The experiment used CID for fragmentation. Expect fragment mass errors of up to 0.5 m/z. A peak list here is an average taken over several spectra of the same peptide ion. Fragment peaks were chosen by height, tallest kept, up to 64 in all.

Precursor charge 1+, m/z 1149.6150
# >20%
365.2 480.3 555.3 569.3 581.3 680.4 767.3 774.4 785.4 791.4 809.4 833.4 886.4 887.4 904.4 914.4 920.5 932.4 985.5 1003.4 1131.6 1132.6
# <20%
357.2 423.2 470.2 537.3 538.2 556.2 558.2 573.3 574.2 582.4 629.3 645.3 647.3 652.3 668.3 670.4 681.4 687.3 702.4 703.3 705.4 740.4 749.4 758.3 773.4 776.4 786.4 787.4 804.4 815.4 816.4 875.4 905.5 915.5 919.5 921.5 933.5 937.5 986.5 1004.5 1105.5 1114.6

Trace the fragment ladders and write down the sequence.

Neutral precursor mass: 1148.608 Da, from m/z 1149.6150 at charge 1+.

y ions: C-terminus first, starting mass water plus a proton (19.018):
y ion 365.2: +346.2 = an open gap
y ion 480.3: +115.1 = D
y ion 581.3: +101.0 = T
y ion 680.4: +99.1 = V
y ion 809.4: +129.0 = E
y ion 937.5: +128.1 = K/Q
From the last y ion up to MH+: 212.1 = perhaps D + P, or L/I + V (order unknown)

b ions read from the N-terminal end; the starting point is a proton (1.007):
b ion 470.2: +469.2 = an open gap
b ion 569.3: +99.1 = V
b ion 670.4: +101.1 = T
b ion 785.4: +115.0 = D
b ion 932.4: +147.0 = F
b ion 1003.4: +71.0 = A
Spacing between the final b ion and MH+ minus water: 128.2 = K/Q

The steps fix [212.1](K/Q)EVTDFA(K/Q), where a mass stands for residues that they leave open.

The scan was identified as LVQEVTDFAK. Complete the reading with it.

LV weighs 212.152, for the gap of 212.1.
Peptide mass: 1148.608 Da (calculated).

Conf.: very strong, 99%
Fragment matches: 365.2 -> y3; 480.3 -> y4; 581.3 -> y5; 680.4 -> y6; 809.4 -> y7; 937.5 -> y8; 470.2 -> b4; 569.3 -> b5; 670.4 -> b6; 785.4 -> b7; 932.4 -> b8; 1003.4 -> b9; 791.4 -> y7-H2O; 920.5 -> y8-NH3; 652.3 -> b6-H2O; 767.3 -> b7-H2O; 914.4 -> b8-H2O; 985.5 -> b9-H2O; 904.4 -> a8; 1131.6 -> precursor-H2O; 582.4 -> y5 iso1; 681.4 -> y6 iso1; 786.4 -> b7 iso1; 915.5 -> b8-H2O iso1; 921.5 -> y8-NH3 iso1; 933.5 -> b8 iso1; 986.5 -> b9-H2O iso1; 1004.5 -> b9 iso1